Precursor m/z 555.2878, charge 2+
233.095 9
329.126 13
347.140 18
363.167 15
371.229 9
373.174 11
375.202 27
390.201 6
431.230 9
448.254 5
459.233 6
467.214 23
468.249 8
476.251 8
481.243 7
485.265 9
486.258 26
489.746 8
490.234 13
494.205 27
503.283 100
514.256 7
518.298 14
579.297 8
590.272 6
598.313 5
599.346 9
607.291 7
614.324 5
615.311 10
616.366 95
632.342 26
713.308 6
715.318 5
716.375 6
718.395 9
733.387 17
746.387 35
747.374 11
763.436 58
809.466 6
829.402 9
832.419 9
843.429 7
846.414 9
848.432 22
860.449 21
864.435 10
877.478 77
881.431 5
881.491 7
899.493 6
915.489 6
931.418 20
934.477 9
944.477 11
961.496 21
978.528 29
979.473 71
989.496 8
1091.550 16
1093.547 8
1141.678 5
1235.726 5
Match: MTNFIKENL (confidence 0.99)
Formula: C49H80N12O15S
Calculated monoisotopic mass: 1108.5587 Da
Precursor error: +2.1 ppm
Fragment matches:
ion	m/z
y4	503.283
y5 +I	616.366
y6 +F	763.436
y7 +N	877.478
y8 +T	978.528
b2 +MT	233.095
b3 +N	347.140
b4 +F	494.205
b5 +I	607.291
b7 +KE	864.435
b8++ +N	489.746
y4-NH3	486.258
y5-NH3	599.346
y7-NH3	860.449
y8-NH3	961.496
b3-H2O	329.126
b5-NH3	590.272
b7-H2O	846.414
a5	579.297
int(TNF)	363.167
int(IKE)	371.229
int(NFI)	375.202
int(TNFI)	476.251
int(FIKE)	518.298

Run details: Sampled organism(s): Flavobacterium johnsoniae. Proteolytic enzyme: trypsin. Which instrument? timsTOF Pro.